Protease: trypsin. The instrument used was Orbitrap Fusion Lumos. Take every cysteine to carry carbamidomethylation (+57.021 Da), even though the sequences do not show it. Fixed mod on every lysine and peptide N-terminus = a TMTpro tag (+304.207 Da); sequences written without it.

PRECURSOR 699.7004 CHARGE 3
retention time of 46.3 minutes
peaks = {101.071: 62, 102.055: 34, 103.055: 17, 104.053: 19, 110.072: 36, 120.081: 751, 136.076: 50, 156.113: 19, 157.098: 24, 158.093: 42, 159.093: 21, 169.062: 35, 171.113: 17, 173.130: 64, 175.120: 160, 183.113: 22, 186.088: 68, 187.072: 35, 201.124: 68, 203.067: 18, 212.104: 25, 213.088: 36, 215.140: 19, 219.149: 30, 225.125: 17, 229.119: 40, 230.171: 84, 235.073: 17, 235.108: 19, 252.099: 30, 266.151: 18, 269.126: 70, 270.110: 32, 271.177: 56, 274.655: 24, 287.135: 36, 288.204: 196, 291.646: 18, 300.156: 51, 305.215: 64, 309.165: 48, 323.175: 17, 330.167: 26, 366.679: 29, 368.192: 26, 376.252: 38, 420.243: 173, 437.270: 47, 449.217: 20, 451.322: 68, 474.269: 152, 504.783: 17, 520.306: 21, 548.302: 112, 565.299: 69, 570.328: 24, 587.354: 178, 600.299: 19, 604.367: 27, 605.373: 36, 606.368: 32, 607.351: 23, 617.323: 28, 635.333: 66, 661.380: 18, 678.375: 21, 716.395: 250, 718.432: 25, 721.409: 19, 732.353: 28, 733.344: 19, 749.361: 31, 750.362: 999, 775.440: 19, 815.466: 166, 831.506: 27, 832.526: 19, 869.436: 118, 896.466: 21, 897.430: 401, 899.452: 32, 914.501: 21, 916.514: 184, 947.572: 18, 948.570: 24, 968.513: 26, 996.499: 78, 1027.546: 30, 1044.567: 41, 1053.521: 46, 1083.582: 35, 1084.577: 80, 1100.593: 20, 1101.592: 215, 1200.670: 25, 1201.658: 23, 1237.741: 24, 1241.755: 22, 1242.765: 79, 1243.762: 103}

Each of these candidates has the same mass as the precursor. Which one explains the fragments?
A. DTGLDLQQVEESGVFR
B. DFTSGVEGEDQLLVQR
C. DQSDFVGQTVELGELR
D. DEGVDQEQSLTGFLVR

Option C. The b and y ion matches total 3 for A, 2 for B, 17 for C and 2 for D.

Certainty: 99%
Annotated peaks: 750.362 b4, 120.081 immonium F, 897.430 b5, 716.395 y6, 1101.592 y10, 288.204 y2, 916.514 y8, 587.354 y5, 420.243 b1, 815.466 y7, 175.120 y1, 474.269 y4, 869.436 a5, 548.302 b2, 1084.577 y10-NH3, 996.499 b6, 269.126 int GQT-H2O, 201.124 int TV, 186.088 int GQ, 635.333 b3, 305.215 tag ion, 173.130 int TV-CO, 101.071 immonium Q, 271.177 y2-NH3, 300.156 int ELG, 1053.521 b7, 158.093 y1-NH3, 1044.567 y9, 229.119 int VE, 287.135 int GQT, 187.072 int GE, 1083.582 y10-H2O, 169.062 int GE-H2O, 102.055 immonium E, 1027.546 y9-NH3, 732.353 b4-H2O, 617.323 b3-H2O, 330.167 int TVE, 1200.670 y11, 157.098 int VG, 570.328 y5-NH3, 183.113 int TV-H2O, 520.306 a2, 203.067 int SD, 171.113 int LG